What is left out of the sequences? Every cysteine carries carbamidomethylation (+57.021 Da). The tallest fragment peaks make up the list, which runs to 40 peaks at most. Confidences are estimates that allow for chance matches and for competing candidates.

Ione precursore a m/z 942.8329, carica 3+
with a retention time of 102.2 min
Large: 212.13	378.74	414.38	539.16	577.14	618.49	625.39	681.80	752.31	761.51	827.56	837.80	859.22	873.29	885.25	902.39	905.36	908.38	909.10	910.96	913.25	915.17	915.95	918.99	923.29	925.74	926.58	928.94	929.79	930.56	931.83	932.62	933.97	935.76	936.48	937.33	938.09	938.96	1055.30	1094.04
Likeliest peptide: unidentified
Precursor neutral mass: 2825.477 Da

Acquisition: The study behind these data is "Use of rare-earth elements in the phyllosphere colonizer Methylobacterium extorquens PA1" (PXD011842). organism=Methylorubrum extorquens PA1. The sample: strain: PA1; material: bacterial cells; setting: in planta (Arabidopsis thaliana phyllosphere). Digested with trypsin. Peptides were fragmented with HCD and the spectra were recorded on Orbitrap Fusion. The fragment scans are low resolution (about ±0.5 m/z).